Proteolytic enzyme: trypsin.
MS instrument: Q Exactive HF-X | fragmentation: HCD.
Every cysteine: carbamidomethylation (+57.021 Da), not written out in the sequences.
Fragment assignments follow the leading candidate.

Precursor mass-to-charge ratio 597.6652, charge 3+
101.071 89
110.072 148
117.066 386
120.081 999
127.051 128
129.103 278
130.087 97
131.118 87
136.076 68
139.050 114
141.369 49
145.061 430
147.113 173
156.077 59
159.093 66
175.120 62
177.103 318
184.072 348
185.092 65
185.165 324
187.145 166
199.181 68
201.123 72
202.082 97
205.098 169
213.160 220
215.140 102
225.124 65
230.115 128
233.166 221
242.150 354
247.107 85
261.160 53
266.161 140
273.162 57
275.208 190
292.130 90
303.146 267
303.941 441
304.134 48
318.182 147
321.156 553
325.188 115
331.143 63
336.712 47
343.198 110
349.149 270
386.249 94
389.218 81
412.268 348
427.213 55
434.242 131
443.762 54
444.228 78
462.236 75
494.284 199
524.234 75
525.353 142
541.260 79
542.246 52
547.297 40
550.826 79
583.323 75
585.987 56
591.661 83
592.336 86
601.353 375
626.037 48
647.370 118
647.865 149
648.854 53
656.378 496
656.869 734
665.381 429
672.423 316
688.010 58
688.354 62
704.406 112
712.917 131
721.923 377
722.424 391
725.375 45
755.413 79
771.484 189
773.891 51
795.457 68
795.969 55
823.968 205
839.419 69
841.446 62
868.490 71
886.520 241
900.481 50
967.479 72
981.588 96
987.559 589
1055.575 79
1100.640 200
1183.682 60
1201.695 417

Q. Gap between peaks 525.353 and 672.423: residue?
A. The spacing of 147.070 matches phenylalanine (F), whose residue mass is 147.068.

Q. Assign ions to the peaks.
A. imm(F) = 120.081 | y11-NH3(2+) = 656.869 | y8 = 987.559 | a4 = 321.156 | y11-H2O(2+) = 656.378 | b2 = 145.061 | y11(2+) = 665.381 | y10 = 1201.695 | y12(2+)+i = 722.424 | a2 = 117.066 | y12(2+) = 721.923 | y10(2+) = 601.353 | IQ internal = 242.150 | b3-H2O = 184.072 | y3 = 412.268 | GF-CO internal = 177.103 | y5 = 672.423 | y1-H2O = 129.103 | b4 = 349.149 | y7 = 886.520 | FI-CO internal = 233.166 | y14(2+) = 823.968 | y9 = 1100.640 | y8(2+) = 494.284 | y2 = 275.208 | y6 = 771.484 | y1 = 147.113 | GF internal = 205.098 | TL-CO internal = 187.145 | imm(H) = 110.072 | GFI internal = 318.182 | y4 = 525.353 | HK internal = 266.161 | y12-H2O(2+) = 712.917 | a5 = 434.242 | b2-H2O = 127.051 | QT internal = 230.115 | IQT-H2O internal = 325.188 | IQT internal = 343.198 | TL internal = 215.140 | y1-NH3 = 130.087 | b3 = 202.082 | y6(2+) = 386.249 | SGF internal = 292.130 | imm(Q) = 101.071 | precursor-H2O(3+) = 591.661 | FIQ internal = 389.218 | y9(2+) = 550.826 | b5-H2O = 444.228 | b5 = 462.236 | y13(2+) = 795.457 | b4-H2O = 331.143 | y10-H2O = 1183.682 | y7(2+) = 443.762 | FI internal = 261.160 | y5(2+) = 336.712

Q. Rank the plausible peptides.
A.
  GSGFIQTLTDVFIHKK: 99%